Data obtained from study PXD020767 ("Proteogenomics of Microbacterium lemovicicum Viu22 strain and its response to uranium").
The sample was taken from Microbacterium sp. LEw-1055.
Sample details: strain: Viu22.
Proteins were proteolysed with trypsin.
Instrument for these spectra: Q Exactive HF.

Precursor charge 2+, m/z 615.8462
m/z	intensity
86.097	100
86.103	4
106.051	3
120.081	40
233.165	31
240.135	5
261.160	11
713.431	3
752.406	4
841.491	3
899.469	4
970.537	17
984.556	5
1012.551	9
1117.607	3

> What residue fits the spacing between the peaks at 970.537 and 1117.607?
That is a gap of 147.070, so it matches phenylalanine (F) (residue mass 147.068).

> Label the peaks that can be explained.
106.051 y1, 713.431 y7, 841.491 y8, 970.537 y9, 1117.607 y10, 261.160 b2, 1012.551 b9, 233.165 a2, 240.135 int(PAA), 86.097 imm(L/I), 120.081 imm(F)

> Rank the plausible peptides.
1. IFEQVRPAAIS [confident, 99%]

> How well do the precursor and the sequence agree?
Taking 615.8457 as the calculated m/z, the error equals +0.8 ppm.